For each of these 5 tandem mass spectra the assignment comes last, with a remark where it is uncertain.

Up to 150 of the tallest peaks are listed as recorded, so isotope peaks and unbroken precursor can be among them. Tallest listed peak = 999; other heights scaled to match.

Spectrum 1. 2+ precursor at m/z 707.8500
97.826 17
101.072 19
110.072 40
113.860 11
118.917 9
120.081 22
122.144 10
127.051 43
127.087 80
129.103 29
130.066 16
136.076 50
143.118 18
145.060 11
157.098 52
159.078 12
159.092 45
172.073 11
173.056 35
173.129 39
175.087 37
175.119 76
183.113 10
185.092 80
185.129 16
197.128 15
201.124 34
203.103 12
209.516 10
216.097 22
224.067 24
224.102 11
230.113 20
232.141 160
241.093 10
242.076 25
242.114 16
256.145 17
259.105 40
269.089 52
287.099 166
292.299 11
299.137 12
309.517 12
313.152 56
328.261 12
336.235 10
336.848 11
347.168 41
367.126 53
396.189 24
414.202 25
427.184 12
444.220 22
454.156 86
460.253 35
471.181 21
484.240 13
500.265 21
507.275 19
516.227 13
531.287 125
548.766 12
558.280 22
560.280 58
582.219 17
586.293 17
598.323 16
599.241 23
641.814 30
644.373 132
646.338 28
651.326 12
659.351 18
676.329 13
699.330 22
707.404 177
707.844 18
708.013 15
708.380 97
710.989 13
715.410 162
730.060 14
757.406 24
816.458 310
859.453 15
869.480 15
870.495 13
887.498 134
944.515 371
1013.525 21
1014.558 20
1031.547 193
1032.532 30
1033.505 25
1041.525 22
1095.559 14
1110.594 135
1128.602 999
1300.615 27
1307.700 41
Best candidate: N[Deamidated]GNPSGATALALDGR
How sure: 65%
Lower-ranked matches: NGN[Deamidated]PSGATALALDGR (30%)
Organism: Pseudomonas aeruginosa
Peak assignments for the leading candidate: y1 = 175.12, y2 = 232.14, y3 = 347.17, y4 = 460.25, y5 = 531.29, y6 = 644.37, y7 = 715.41, y8 = 816.46, y9 = 887.50, y10 = 944.52, y11 = 1031.55, y12 = 1128.60, b2 = 173.06, b3 = 287.10, b5 = 471.18, b7 = 599.24, y9-H2O = 869.48, y11-H2O++ = 507.28, y12-H2O = 1110.59, b3-H2O = 269.09, b4-NH3 = 367.13, b5-NH3 = 454.16, b7-NH3 = 582.22, a2 = 145.06, a3 = 259.11, precursor-NH3++ = 699.33, int(PS-CO) = 157.10, int(GN) = 172.07, int(PS) = 185.09, int(AL) = 185.13, int(SGA) = 216.10, int(PSG-H2O) = 224.10, int(GAT) = 230.11, int(PSG) = 242.11, int(NPS) = 299.14, int(PSGA) = 313.15

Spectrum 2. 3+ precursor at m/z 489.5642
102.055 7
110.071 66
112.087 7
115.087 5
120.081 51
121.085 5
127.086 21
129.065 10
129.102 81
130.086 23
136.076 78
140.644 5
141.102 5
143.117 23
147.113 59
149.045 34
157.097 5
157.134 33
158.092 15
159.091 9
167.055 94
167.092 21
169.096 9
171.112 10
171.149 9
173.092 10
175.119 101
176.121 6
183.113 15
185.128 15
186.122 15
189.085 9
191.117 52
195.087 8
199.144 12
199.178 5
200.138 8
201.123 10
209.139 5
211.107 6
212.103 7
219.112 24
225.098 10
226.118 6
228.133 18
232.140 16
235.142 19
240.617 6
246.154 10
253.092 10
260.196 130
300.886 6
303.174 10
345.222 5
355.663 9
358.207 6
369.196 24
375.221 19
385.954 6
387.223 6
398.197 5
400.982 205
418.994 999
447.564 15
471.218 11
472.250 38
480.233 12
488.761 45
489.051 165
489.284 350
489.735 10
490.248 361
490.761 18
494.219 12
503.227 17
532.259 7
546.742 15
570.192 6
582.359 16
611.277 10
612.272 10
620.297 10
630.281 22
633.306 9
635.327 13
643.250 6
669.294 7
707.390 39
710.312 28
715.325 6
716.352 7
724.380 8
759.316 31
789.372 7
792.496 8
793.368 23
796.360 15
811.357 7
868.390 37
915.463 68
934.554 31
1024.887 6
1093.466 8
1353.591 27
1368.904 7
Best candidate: LNFSHGTPDEH[Carbamidomethyl]R
How sure: 70%
Peak assignments: y1 = 175.12, y2 = 369.20, y5 = 710.31, y5++ = 355.66, y6 = 811.36, y7 = 868.39, y8++ = 503.23, y9++ = 546.74, y11 = 1353.59, b2 = 228.13, y1-NH3 = 158.09, y3-H2O = 480.23, y3-H2O++ = 240.62, y6-H2O = 793.37, y8-H2O++ = 494.22, y10-H2O++ = 611.28, b2-NH3 = 211.11, a2 = 200.14, immonium E = 102.06, immonium H = 110.07, immonium R-NH3 = 112.09, immonium F = 120.08, immonium F isotope = 121.09, y1 isotope = 176.12

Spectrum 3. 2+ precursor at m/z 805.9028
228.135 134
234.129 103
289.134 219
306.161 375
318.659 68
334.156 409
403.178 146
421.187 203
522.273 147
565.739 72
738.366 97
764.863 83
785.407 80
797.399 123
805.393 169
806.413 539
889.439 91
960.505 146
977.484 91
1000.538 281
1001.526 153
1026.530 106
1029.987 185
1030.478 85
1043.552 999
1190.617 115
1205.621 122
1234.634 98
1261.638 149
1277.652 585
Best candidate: WFSFPDVLK[Carbamyl]SADR
How sure: 35%
Peak assignments: y9 = 1043.55, y9++ = 522.27, y10 = 1190.62, y11 = 1277.65, b2 = 334.16, b3 = 421.19, y9-NH3 = 1026.53, b3-H2O = 403.18, a2 = 306.16

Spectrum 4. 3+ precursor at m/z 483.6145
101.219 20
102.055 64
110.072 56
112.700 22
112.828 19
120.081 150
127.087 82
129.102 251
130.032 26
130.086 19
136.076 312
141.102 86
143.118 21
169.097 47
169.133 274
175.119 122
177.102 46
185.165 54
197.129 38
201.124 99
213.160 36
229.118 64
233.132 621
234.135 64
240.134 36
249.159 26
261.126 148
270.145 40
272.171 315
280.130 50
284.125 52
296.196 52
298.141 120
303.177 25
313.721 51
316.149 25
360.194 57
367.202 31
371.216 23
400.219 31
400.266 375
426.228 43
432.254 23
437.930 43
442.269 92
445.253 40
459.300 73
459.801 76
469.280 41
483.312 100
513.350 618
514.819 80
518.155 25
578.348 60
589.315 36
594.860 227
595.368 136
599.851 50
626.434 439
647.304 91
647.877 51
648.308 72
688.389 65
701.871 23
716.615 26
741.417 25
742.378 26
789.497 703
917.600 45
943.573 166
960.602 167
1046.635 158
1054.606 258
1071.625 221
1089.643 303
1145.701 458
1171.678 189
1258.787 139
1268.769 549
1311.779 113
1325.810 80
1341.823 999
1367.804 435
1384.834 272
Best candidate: M[Oxidation]LVEK[Carbamyl]YLLKPR
How sure: 85%
Peak assignments: y1 = 175.12, y2 = 272.17, y3 = 400.27, y4 = 513.35, y5 = 626.43, y5++ = 313.72, y6 = 789.50, y7 = 960.60, y8 = 1089.64, y9++ = 594.86, b2 = 261.13, b3 = 360.19, y7-NH3 = 943.57, y8-H2O = 1071.63, y9-NH3 = 1171.68, b2-CH4SO = 197.13, b3-CH4SO = 296.20, a2 = 233.13, int(LV-CO) = 185.17, int(VE-CO) = 201.12, int(LV) = 213.16, int(VE) = 229.12, int(VEK[Carbamyl]) = 400.22, immonium E = 102.06, immonium Y = 136.08, a2 isotope = 234.14

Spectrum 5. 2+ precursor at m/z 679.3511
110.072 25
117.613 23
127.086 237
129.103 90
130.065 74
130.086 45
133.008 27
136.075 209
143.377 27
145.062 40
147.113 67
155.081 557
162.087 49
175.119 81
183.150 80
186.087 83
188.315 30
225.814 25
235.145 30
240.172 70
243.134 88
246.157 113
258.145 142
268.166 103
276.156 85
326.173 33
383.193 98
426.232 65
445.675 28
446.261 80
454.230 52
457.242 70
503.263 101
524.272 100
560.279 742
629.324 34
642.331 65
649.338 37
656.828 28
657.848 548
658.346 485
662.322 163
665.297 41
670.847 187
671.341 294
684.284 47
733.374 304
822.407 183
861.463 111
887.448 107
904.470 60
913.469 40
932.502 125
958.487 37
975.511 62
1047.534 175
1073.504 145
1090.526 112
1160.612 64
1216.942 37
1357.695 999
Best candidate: GPIDAK[Carbamyl]ATDAVEK
How sure: 90%
Organism: Pseudomonas aeruginosa
Peak assignments: y1 = 147.11, y2 = 276.16, y4 = 446.26, y7 = 733.37, y8 = 904.47, y9 = 975.51, b2 = 155.08, b3 = 268.17, b4 = 383.19, b5 = 454.23, y1-H2O = 129.10, y1-NH3 = 130.09, y2-H2O = 258.15, y8-NH3 = 887.45, y9-NH3 = 958.49, y10-NH3 = 1073.50, y12-NH3++ = 642.33, a2 = 127.09, a3 = 240.17, a5 = 426.23, precursor = 1357.70, int(PID) = 326.17

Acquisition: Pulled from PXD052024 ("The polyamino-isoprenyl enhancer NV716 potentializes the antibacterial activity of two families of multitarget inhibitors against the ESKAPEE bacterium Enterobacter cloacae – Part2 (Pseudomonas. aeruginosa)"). Species: Pseudomonas aeruginosa BWHPSA046. Lysate (1 mg/mL) incubated with CyC32yne 200 µM or DMSO overnight; click reaction with desthiobiotin-PEG3-azide; acetone precipitation; streptavidin enrichment; in-gel trypsin digestion; nanoLC-MS/MS on Q Exactive Plus (HCD). Peptides were generated by digestion with trypsin. Which instrument? Q Exactive Plus. Where isotope peaks gave a fragment's charge, it was converted to its singly charged m/z.